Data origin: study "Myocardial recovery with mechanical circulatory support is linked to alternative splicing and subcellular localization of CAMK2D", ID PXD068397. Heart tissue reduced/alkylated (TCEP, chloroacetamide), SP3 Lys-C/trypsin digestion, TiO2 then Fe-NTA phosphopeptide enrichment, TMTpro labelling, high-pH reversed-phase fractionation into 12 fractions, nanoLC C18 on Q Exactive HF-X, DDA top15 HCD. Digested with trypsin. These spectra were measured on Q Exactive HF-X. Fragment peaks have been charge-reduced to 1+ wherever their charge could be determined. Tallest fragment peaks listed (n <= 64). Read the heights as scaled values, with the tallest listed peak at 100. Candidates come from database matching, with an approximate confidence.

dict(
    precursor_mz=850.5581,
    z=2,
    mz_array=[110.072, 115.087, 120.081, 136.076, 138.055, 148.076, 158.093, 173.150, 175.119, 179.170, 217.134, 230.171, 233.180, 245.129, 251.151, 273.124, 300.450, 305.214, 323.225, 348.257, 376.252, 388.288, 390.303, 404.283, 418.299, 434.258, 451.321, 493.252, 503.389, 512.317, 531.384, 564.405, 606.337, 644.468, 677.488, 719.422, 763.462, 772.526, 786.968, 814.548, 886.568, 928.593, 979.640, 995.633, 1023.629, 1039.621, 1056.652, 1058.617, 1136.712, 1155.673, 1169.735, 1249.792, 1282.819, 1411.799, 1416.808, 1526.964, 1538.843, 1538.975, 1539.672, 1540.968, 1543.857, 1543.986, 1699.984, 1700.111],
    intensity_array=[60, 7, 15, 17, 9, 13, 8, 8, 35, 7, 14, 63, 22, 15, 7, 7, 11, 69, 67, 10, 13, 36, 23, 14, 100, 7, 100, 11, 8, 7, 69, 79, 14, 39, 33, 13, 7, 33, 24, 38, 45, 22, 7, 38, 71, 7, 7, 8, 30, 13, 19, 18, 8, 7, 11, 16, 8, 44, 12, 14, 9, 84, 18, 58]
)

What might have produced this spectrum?
[+304.2071]-LILQNHILK[+304.2071], high, 99%

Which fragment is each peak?
* 451.321 = y1
* 564.405 = y2
* 677.488 = y3
* 814.548 = y4
* 928.593 = y5
* 1056.652 = y6
* 1169.735 = y7
* 1282.819 = y8
* 418.299 = b1
* 531.384 = b2
* 644.468 = b3
* 772.526 = b4
* 886.568 = b5
* 1023.629 = b6
* 512.317 = b6^2+
* 1136.712 = b7
* 1249.792 = b8
* 1039.621 = y6-NH3
* 390.303 = a1
* 503.389 = a2
* 995.633 = a6
* 1700.111 = precursor
* 251.151 = internal HI
* 493.252 = internal LQNH
* 110.072 = immonium H
* 305.214 = cleaved tag

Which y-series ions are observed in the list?
y1, y2, y3, y4, y5, y6, y7 and y8.

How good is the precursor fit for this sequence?
+0.6 ppm, based on a calculated m/z of 850.5576.